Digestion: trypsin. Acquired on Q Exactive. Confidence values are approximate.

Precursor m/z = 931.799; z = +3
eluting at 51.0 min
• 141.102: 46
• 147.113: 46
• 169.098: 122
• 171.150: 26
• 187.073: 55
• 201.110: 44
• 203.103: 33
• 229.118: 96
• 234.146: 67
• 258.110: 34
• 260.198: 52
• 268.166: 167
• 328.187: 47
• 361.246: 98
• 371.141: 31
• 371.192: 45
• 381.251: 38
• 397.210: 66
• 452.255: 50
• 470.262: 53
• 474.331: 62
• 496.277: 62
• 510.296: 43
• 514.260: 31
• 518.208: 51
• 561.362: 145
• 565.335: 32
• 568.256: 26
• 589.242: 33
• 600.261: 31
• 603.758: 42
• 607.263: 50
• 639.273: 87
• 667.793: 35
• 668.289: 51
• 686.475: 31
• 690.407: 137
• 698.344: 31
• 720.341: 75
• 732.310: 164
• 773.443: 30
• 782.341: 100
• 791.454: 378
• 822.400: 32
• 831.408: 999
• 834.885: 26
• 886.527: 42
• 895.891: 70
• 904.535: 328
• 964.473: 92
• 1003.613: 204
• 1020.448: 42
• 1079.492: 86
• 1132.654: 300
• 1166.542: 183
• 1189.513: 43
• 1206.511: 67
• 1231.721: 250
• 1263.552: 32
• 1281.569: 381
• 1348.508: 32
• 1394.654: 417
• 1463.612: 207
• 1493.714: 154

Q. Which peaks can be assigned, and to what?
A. 147.113 y1 | 258.110 int ADA | 260.198 y2 | 328.187 int EVV | 361.246 y3 | 371.141 b4-H2O | 474.331 y4 | 518.208 b5-H2O | 561.362 y5 | 589.242 b6-H2O | 607.263 b6 | 690.407 y6 | 720.341 b7 | 773.443 y7-H2O | 791.454 y7 | 886.527 y8-H2O | 904.535 y8 | 1003.613 y9 | 1020.448 b10 | 1132.654 y10 | 1206.511 b12 | 1231.721 y11 | 1463.612 b15

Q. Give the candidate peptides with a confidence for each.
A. EAMGFALDNADAAGEVVEVLTESLTLK
Match confidence: 99%
Alternatives: none

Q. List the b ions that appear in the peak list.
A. b6, b7, b10, b12 and b15.

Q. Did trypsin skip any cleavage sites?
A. Zero.